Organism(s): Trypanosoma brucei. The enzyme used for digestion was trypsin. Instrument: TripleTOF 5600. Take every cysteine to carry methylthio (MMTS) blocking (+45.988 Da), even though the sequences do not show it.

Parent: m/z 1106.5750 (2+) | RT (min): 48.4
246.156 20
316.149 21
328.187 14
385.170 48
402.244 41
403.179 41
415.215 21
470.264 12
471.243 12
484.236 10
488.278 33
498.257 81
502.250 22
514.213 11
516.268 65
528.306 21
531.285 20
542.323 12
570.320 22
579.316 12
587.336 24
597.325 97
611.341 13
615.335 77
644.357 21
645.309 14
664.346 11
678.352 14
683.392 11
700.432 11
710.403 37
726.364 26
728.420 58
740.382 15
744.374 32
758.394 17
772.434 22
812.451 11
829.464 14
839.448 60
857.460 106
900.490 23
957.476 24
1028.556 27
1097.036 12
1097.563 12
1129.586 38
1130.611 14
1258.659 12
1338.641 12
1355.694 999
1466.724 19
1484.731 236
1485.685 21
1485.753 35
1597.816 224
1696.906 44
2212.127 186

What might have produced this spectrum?
SLSDLVLEPETQQQLEGVAR, probability 99%

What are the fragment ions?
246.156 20 y2
316.149 21 int LSD
328.187 14 int DLV
385.170 48 b4-H2O
402.244 41 y4
403.179 41 b4
415.215 21 int SDLV
470.264 12 ?
471.243 12 ?
484.236 10 ?
488.278 33 a5
498.257 81 b5-H2O
502.250 22 ?
514.213 11 ?
516.268 65 b5
528.306 21 ?
531.285 20 y5
542.323 12 ?
570.320 22 ?
579.316 12 ?
587.336 24 a6
597.325 97 b6-H2O
611.341 13 ?
615.335 77 b6
644.357 21 y6
645.309 14 ?
664.346 11 ?
678.352 14 y12++
683.392 11 ?
700.432 11 a7
710.403 37 b7-H2O
726.364 26 ?
728.420 58 b7
740.382 15 ?
744.374 32 ?
758.394 17 ?
772.434 22 y7
812.451 11 ?
829.464 14 a8
839.448 60 b8-H2O
857.460 106 b8
900.490 23 y8
957.476 24 ?
1028.556 27 y9
1097.036 12 ?
1097.563 12 parent-H2O++
1129.586 38 y10
1130.611 14 ?
1258.659 12 y11
1338.641 12 y12-NH3
1355.694 999 y12
1466.724 19 y13-H2O
1484.731 236 y13
1485.685 21 ?
1485.753 35 y13 M+1
1597.816 224 y14
1696.906 44 y15
2212.127 186 parent